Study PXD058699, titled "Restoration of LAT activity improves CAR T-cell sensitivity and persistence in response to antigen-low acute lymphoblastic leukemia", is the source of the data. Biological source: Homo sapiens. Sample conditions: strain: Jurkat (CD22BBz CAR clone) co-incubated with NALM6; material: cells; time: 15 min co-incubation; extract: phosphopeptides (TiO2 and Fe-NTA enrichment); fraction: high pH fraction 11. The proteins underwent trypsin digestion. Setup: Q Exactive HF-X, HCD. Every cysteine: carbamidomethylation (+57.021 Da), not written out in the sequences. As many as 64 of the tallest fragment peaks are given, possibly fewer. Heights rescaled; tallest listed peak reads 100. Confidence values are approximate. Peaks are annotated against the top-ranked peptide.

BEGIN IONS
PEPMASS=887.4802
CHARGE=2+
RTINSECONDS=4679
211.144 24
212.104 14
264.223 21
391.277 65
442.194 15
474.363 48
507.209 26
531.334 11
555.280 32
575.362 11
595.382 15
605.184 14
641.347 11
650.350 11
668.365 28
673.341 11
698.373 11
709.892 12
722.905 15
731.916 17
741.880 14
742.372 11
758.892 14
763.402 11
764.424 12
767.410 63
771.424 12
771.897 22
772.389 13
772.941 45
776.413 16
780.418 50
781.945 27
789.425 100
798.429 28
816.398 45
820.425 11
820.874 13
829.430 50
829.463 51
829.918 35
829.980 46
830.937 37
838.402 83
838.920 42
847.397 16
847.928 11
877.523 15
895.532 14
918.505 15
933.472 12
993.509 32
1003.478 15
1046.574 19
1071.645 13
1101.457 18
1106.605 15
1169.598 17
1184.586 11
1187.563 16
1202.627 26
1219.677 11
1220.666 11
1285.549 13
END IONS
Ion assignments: 264.223 y2, 474.363 y4, 993.509 y8, 1106.605 y9, 1219.677 y10, 830.937 y14++, 211.144 b2, 555.280 b5, 668.365 b6, 918.505 b8, 1046.574 b9, 895.532 y8-H3PO4, 781.945 y14-H3PO4++, 650.350 b6-H2O, 764.424 b7-NH3, 1202.627 b11-H3PO4, 442.194 internal-PNTE
Candidate: IPNTELIHQSS(ph)PLLK(+4), very likely; else IPNTELIHQS(ph)SPLLK(+4), long shot
Modifications: phosphorylation on S11 and a SILAC label on K15
Precursor mass error: +4.7 ppm
Intensity explained: 25%
Bonds covered: 9 of 14
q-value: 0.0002
Source protein: DIS3-like exonuclease 1 (DIS3L, Q8TF46)
Organism: Homo sapiens
Measured neutral mass: 1772.946 Da